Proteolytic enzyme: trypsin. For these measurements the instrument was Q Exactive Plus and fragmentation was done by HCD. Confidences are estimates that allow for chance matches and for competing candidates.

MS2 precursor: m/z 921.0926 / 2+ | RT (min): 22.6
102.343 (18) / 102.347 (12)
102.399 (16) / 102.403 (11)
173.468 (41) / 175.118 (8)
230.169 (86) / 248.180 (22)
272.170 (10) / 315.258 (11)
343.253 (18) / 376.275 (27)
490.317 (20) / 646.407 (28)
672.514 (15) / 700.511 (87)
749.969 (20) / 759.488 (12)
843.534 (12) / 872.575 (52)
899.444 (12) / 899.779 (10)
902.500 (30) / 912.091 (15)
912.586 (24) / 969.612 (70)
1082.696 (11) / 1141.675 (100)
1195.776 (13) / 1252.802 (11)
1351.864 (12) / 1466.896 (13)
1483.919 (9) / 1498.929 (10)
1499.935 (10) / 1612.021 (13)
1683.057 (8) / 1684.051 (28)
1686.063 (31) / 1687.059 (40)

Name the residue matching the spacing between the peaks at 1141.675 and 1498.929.
The gap equals 357.254 and corresponds to lysine (K) with a TMT 6/10/11-plex tag, which has a residue mass of 357.258.

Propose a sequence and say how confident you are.
(+229.16)-LK(+229.16)PGDLIGVNK(+229.16)
Confidence: near certain

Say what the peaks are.
- 230.169: intact tag
- 315.258: a1
- 343.253: b1
- 376.275: y1
- 490.317: y2
- 646.407: y4
- 672.514: a2
- 700.511: b2
- 749.969: y10^2
- 759.488: y5
- 872.575: y6
- 912.091: p-H2O^2
- 912.586: p-NH3^2
- 969.612: b5
- 1082.696: b6
- 1141.675: y9
- 1195.776: b7
- 1252.802: b8
- 1351.864: b9
- 1498.929: y10
- 1499.935: y10+i